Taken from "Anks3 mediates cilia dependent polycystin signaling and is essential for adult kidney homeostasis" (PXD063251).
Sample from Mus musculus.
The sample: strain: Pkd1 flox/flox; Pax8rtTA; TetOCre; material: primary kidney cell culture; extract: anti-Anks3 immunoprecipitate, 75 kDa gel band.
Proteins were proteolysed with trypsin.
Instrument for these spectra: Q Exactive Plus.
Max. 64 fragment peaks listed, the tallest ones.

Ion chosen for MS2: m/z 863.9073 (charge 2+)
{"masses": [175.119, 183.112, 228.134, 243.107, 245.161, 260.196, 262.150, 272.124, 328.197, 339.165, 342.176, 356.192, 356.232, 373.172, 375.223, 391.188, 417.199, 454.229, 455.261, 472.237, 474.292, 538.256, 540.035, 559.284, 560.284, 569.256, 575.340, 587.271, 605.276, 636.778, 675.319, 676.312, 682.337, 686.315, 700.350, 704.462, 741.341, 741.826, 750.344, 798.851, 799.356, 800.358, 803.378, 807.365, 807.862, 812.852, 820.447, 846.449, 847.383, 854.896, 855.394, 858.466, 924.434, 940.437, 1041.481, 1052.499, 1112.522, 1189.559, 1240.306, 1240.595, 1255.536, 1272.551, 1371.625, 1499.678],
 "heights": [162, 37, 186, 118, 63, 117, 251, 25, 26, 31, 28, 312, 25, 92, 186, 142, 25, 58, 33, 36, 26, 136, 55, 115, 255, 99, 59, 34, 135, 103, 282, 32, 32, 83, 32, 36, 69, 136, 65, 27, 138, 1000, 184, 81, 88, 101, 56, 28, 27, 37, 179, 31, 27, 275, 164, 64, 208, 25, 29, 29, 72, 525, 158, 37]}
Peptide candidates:
1. LNQVC(cam)ATHQHFESR (secure)
Mods: carbamidomethylation on C5 | Chemical formula: C72H111N25O23S | Calculated mass: 1725.8005 Da | Error: -0.3 ppm | Taxon: Mus musculus | Observed mass: 1725.800 Da
Annotated peaks:
mz,ion
1272.55,y10
356.19,b3
675.32,y5
940.44,y7
262.15,y2
1112.52,y9
228.13,b2
803.38,y6
855.39,precursor-NH3(2+)
1041.48,y8
175.12,y1
1371.63,y11
538.26,y4
741.83,y12-NH3(2+)
243.11,int. NQ
636.78,y10(2+)
807.86,y13(2+) 13C
686.32,y11(2+)
807.37,y13(2+)
1255.54,y10-NH3
741.34,y12-H2O(2+)
750.34,y12(2+)
1052.50,b9
854.90,precursor-H2O(2+)
1499.68,y12
455.26,b4
339.17,b3-NH3
342.18,int. NQV
798.85,y13-NH3(2+)
924.43,b8
328.20,a3
1189.56,b10